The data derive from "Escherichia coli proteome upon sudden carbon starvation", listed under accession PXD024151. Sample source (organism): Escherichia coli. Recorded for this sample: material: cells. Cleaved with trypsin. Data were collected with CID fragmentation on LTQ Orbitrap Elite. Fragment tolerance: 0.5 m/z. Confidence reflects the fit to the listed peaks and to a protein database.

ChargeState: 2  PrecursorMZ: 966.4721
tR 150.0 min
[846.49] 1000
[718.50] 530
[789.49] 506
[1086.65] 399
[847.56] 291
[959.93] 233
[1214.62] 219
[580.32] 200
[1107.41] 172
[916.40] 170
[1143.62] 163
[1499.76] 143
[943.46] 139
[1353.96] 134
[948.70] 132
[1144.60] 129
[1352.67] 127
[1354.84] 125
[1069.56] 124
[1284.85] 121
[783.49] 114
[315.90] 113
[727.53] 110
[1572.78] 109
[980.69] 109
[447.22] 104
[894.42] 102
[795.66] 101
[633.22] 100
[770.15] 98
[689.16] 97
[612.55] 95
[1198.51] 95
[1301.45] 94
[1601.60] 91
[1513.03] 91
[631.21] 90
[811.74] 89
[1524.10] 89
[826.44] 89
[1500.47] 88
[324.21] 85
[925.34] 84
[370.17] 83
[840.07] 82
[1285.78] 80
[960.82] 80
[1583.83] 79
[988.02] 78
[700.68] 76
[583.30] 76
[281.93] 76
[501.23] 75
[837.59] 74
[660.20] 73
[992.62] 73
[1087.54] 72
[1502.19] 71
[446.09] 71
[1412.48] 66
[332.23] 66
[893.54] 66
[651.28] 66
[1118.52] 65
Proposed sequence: VADFFMDFLGASEGLNAK
Reliability: secure
Mods: none
Formula: C88H130N20O27S
Calculated monoisotopic mass: 1930.9135 Da
Precursor error: +8.4 ppm
Matched intensity: 47%
Backbone bonds with an ion: 7 of 17
Order not shown by the fragments: V1-F4, M6-D7, F8-L9, S12-L15, N16-K18
Identified fragments:
[846.49] 1000 y9
[718.50] 530 y7
[789.49] 506 y8
[1086.65] 399 b9
[847.56] 291 y9 13C
[959.93] 233 n/a
[1214.62] 219 b11
[580.32] 200 b5
[1107.41] 172 n/a
[916.40] 170 n/a
[1143.62] 163 b10
[1499.76] 143 y14
[943.46] 139 n/a
[1353.96] 134 n/a
[948.70] 132 n/a
[1144.60] 129 b10 13C
[1352.67] 127 y13
[1354.84] 125 n/a
[1069.56] 124 n/a
[1284.85] 121 n/a
[783.49] 114 n/a
[315.90] 113 n/a
[727.53] 110 n/a
[1572.78] 109 a15
[980.69] 109 n/a
[447.22] 104 n/a
[894.42] 102 n/a
[795.66] 101 n/a
[633.22] 100 n/a
[770.15] 98 n/a
[689.16] 97 n/a
[612.55] 95 n/a
[1198.51] 95 n/a
[1301.45] 94 n/a
[1601.60] 91 n/a
[1513.03] 91 n/a
[631.21] 90 n/a
[811.74] 89 n/a
[1524.10] 89 n/a
[826.44] 89 b7
[1500.47] 88 n/a
[324.21] 85 n/a
[925.34] 84 n/a
[370.17] 83 n/a
[840.07] 82 n/a
[1285.78] 80 n/a
[960.82] 80 n/a
[1583.83] 79 b15-NH3
[988.02] 78 n/a
[700.68] 76 n/a
[583.30] 76 n/a
[281.93] 76 n/a
[501.23] 75 n/a
[837.59] 74 n/a
[660.20] 73 n/a
[992.62] 73 n/a
[1087.54] 72 b9 13C
[1502.19] 71 n/a
[446.09] 71 n/a
[1412.48] 66 n/a
[332.23] 66 y3
[893.54] 66 n/a
[651.28] 66 n/a
[1118.52] 65 n/a